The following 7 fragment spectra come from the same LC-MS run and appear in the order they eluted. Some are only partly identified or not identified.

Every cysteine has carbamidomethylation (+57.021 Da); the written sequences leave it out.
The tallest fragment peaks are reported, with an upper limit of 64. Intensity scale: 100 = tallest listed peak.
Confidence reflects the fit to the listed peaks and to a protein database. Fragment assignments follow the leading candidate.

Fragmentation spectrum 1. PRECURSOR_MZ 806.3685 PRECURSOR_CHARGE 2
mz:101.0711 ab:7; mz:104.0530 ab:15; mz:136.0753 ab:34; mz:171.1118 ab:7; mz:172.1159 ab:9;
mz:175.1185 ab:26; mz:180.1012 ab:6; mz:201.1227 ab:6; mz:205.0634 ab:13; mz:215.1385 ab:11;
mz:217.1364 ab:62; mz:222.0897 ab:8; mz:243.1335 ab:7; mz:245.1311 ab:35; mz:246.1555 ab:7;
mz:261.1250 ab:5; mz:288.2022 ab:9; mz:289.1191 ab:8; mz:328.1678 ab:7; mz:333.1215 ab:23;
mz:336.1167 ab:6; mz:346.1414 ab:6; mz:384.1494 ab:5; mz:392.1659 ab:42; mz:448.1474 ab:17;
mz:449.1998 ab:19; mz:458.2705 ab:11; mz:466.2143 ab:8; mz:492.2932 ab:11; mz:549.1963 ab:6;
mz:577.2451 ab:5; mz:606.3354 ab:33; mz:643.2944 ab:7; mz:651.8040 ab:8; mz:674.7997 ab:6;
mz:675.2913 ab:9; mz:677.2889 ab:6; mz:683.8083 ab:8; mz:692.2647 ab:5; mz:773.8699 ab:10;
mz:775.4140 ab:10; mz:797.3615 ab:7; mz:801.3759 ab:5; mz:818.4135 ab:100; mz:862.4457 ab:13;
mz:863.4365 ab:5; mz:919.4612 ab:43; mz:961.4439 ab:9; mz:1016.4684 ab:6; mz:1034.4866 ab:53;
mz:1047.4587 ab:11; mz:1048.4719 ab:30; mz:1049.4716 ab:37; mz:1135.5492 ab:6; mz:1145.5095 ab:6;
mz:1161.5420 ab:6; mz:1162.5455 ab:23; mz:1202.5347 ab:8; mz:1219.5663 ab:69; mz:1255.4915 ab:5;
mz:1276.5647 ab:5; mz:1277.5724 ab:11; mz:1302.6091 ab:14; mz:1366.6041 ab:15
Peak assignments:
101.0711: imm(Q)
104.0530: imm(M)
175.1185: y1
205.0634: internal-M(ox)G
217.1364: a2
245.1311: b2
261.1250: internal-IM(ox)
288.2022: y2
328.1678: b3-CH4SO
333.1215: internal-M(ox)GQ
384.1494: internal-PDNG
392.1659: b3
448.1474: internal-M(ox)GQD
492.2932: y4
577.2451: b5
606.3354: y5
651.8040: y12-CH4SO++
674.7997: y12-H2O++
675.2913: y12-NH3++
683.8083: y12++
773.8699: prec-CH4SO++
818.4135: y7
919.4612: y8
1016.4684: y9-H2O
1034.4866: y9
1145.5095: y10-NH3
1162.5455: y10
1202.5347: y11-NH3
1219.5663: y11
1302.6091: y12-CH4SO
1366.6041: y12
Candidates, best first:
1. MIM(ox)GQDTPDNGFLR via the M+1 peak, 99%
Matched intensity: 67%
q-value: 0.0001

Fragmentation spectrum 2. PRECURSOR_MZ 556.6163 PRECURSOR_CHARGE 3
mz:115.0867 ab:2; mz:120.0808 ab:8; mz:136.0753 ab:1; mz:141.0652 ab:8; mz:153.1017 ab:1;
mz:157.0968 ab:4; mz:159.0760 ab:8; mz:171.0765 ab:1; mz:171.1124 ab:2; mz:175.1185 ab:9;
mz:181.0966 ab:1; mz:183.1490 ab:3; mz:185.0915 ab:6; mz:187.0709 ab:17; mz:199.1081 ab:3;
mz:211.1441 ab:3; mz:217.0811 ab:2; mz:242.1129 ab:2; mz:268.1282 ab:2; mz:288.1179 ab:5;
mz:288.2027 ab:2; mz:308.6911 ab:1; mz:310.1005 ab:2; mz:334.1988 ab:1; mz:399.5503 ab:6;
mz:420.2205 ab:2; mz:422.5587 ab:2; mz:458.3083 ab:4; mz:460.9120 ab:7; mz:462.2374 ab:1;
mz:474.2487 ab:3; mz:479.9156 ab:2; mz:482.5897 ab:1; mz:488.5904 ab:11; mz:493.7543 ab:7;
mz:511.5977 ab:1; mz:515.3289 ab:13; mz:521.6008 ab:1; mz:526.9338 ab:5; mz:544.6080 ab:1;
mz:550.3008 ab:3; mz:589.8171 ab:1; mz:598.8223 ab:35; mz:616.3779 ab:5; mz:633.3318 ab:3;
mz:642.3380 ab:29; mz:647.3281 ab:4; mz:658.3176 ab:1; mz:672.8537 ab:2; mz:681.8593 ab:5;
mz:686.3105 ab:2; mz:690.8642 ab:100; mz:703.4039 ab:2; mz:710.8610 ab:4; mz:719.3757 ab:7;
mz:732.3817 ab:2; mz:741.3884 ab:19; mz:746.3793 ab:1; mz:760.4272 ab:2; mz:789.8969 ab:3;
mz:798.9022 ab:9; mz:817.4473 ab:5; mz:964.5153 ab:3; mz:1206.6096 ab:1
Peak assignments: none
Candidates, best first: unknown

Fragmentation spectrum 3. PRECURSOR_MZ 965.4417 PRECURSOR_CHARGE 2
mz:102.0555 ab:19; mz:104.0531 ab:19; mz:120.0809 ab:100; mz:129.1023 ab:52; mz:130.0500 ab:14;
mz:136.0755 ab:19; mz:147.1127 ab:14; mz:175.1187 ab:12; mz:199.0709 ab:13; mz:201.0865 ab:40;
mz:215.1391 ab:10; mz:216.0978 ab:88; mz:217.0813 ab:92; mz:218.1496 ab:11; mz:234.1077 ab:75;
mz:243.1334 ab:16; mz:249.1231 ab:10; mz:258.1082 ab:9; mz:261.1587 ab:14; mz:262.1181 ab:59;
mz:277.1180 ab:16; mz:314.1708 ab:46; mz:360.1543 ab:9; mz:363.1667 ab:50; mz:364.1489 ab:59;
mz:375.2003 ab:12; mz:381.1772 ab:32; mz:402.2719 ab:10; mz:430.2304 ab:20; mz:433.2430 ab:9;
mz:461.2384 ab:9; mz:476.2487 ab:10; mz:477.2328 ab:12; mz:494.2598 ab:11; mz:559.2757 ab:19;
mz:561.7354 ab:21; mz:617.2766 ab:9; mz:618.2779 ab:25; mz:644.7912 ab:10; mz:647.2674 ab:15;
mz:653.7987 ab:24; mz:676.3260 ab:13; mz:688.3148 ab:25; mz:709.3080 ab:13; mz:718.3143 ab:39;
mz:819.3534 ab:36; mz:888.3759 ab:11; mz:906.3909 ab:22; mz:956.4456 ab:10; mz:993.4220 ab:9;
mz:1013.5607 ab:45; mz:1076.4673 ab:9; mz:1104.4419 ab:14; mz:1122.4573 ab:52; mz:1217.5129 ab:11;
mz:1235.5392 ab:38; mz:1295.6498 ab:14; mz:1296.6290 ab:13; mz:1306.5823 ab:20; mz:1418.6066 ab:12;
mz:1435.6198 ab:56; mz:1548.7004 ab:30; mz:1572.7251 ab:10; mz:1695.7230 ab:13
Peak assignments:
102.0555: y1-H2O
104.0531: imm(M)
120.0809: imm(F)
201.0865: internal-AE
215.1391: internal-EI-CO
216.0978: y2-H2O
217.0813: y2-NH3
234.1077: y2
243.1334: internal-EI
261.1587: internal-LF
262.1181: internal-FN
314.1708: internal-EIA
363.1667: y3-H2O
364.1489: y3-NH3
375.2003: internal-LFN
381.1772: y3
430.2304: b4
461.2384: internal-AELF
476.2487: y4-H2O
477.2328: y4-NH3
494.2598: y4
559.2757: b5
561.7354: b10++
618.2779: b11++
644.7912: b12-H2O++
653.7987: b12++
676.3260: y6-H2O
688.3148: b6
709.3080: b13-H2O++
718.3143: b13++
819.3534: b7
888.3759: b8-H2O
906.3909: b8
956.4456: prec-NH3++
993.4220: b9
1104.4419: b10-H2O
1122.4573: b10
1235.5392: b11
1306.5823: b12
1418.6066: b13-NH3
1435.6198: b13
1548.7004: b14
Candidates, best first:
1. TAKEEEMSSEIAELFNT via the M+1 peak, 99%
Matched intensity: 79%
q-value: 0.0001

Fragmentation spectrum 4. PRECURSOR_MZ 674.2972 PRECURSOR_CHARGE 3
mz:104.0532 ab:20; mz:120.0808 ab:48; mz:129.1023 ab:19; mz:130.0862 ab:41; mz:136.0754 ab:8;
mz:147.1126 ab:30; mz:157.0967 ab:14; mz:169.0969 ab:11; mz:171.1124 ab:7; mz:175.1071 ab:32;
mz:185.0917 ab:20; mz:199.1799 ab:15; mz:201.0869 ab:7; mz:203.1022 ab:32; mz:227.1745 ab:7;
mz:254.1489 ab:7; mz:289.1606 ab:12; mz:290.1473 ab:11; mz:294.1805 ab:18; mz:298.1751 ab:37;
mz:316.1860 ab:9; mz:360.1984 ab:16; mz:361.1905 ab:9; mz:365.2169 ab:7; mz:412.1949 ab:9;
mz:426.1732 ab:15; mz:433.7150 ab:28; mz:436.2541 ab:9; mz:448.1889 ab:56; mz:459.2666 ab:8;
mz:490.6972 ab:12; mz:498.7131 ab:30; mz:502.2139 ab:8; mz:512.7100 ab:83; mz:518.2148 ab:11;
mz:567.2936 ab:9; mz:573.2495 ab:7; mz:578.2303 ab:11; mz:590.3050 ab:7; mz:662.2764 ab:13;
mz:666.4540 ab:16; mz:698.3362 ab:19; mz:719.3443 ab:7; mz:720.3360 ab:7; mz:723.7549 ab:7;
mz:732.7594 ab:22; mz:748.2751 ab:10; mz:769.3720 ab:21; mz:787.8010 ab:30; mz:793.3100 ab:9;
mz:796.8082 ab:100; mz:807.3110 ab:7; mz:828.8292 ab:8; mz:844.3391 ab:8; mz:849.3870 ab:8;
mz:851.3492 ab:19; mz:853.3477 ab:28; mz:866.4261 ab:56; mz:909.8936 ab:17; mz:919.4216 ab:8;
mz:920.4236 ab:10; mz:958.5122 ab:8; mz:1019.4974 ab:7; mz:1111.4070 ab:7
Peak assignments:
104.0532: imm(M)
120.0808: imm(F)
129.1023: y1-H2O
130.0862: y1-NH3
147.1126: y1
169.0969: internal-PA
175.1071: a2
185.0917: b2-H2O
199.1799: internal-IL-CO
203.1022: b2
227.1745: internal-IL
290.1473: internal-AAF
294.1805: y2
298.1751: b3-H2O
316.1860: b3
365.2169: y3
433.7150: y8++
436.2541: y4
502.2139: internal-PAMMA
567.2936: y5
573.2495: internal-PAMMAA
698.3362: y6
748.2751: y13++
769.3720: y7
787.8010: y14-H2O++
796.8082: y14++
844.3391: y15-H2O++
853.3477: y15++
866.4261: y8
909.8936: y16++
Candidates, best first:
1. TTILPSEDEMPAMMAAFK with a calcium ion in place of two protons (+37.947 Da) (unlocalised), 90%

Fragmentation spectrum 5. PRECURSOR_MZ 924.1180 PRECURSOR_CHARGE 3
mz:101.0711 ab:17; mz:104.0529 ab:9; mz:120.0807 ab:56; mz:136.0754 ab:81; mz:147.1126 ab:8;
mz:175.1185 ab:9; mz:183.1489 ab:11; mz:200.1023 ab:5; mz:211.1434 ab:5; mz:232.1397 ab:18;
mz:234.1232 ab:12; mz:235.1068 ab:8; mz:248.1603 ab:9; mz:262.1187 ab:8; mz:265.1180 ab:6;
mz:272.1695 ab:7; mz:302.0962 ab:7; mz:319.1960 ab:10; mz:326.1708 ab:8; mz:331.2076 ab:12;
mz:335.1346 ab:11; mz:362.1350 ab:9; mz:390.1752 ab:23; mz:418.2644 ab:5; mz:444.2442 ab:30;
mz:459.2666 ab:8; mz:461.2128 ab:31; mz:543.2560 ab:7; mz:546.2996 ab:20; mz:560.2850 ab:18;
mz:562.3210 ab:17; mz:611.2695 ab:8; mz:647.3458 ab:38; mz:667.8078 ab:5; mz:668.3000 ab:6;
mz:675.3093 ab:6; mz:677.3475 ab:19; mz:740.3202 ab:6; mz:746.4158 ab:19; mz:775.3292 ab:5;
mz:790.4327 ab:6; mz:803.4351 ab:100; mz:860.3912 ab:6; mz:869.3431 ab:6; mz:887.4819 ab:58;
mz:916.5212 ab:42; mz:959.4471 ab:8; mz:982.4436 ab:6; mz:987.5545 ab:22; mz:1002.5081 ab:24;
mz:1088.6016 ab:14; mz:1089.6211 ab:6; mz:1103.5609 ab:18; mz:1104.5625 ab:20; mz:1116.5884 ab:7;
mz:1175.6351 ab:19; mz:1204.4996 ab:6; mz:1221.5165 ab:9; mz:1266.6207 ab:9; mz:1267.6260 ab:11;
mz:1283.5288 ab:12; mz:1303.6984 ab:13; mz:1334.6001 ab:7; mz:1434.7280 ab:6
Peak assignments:
101.0711: imm(Q)
104.0529: imm(M)
120.0807: imm(F)
175.1185: y1
200.1023: internal-QA
232.1397: y2
234.1232: a2
262.1187: b2
331.2076: y3
362.1350: internal-VDM(ox)
390.1752: b3
459.2666: y4
461.2128: b4
543.2560: b5-NH3
546.2996: y5
560.2850: b5
647.3458: y6
675.3093: b6
746.4158: y7
803.4351: y8
860.3912: b8
916.5212: y9
959.4471: b9
987.5545: y10
1088.6016: y11
1175.6351: y12
1204.4996: b11-NH3
1221.5165: b11
1303.6984: y13
1334.6001: b12
1434.7280: y14
Candidates, best first:
1. NFQAVDGQVDM(ox)LMQSTALGVTSQVGR via the M+2 peak, 99%
Matched intensity: 56%
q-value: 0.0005

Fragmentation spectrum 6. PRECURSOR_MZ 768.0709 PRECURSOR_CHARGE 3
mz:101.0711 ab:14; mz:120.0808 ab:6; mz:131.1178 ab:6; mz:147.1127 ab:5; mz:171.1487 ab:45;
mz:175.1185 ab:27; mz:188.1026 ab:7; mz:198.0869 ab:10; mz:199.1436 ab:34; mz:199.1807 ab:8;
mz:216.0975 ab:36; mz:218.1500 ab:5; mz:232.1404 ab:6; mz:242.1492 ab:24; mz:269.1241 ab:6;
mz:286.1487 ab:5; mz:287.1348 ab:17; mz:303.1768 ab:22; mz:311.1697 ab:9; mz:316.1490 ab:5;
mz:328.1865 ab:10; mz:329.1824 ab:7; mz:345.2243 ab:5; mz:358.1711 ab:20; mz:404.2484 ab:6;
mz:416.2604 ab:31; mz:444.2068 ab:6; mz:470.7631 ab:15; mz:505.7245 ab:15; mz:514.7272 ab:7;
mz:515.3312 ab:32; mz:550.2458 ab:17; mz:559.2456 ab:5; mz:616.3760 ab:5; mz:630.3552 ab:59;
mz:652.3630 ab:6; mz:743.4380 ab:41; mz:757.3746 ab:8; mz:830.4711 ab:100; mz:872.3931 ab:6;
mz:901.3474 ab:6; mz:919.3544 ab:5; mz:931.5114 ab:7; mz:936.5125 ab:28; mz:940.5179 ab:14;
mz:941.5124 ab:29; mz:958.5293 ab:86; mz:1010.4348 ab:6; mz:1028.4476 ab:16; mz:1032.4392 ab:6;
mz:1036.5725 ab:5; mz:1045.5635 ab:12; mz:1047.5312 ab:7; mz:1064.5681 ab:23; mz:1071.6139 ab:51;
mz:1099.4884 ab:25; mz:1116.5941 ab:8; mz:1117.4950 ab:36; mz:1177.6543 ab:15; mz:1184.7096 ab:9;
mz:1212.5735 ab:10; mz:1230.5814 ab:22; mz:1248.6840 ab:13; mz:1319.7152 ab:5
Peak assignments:
101.0711: imm(Q)
171.1487: a2
175.1185: y1
188.1026: internal-QS-CO
198.0869: internal-QS-H2O
199.1436: b2
216.0975: internal-QS
242.1492: internal-IQ
286.1487: y2-NH3
303.1768: y2
311.1697: internal-IQS-H2O
316.1490: internal-SLD
328.1865: b3
329.1824: internal-IQS
416.2604: y3
444.2068: internal-QSLD
470.7631: y8-H2O++
515.3312: y4
630.3552: y5
743.4380: y6
757.3746: b8
830.4711: y7
872.3931: b9
940.5179: y8-H2O
958.5293: y8
1028.4476: b11-H2O
1071.6139: y9
1099.4884: b12-H2O
1117.4950: b12
1212.5735: b13-H2O
1230.5814: b13
Candidates, best first:
1. VVEGGSLDDSSAIIQSLDVLQR via the M+1 peak, 99%
Matched intensity: 71%
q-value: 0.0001

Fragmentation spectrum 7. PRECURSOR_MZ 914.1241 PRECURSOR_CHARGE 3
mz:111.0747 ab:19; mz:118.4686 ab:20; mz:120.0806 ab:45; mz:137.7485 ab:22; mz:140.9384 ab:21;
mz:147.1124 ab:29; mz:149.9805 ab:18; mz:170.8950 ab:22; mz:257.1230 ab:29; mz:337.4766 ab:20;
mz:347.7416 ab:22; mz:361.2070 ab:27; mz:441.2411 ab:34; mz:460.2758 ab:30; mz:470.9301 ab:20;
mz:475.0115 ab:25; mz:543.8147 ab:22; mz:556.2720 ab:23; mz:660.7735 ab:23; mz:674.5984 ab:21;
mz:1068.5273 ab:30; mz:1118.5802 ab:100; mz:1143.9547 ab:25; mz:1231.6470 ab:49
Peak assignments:
120.0806: imm(F)
147.1124: y1
257.1230: b3
361.2070: y3
441.2411: b5
460.2758: y4
556.2720: b6
1118.5802: y10
Candidates, best first:
1. AGQALDSSDFSTASAVLGSNTWIVDVK via the M+1 peak, 90%
Matched intensity: 46%
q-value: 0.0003

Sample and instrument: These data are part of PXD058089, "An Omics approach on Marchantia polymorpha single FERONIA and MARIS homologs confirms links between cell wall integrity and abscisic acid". Origin (species): Marchantia polymorpha. Conditions of this sample: run type: fraction series; material: thallus with rhizoids; pooled conditions: Tak-1, Tak-2, Mpfer-1, Mpmri-1; extract: strong cation exchange fractionation; fraction: SCX fraction 5. Protein digestion was performed with trypsin. Fragmentation: HCD; instrument: Q Exactive Plus.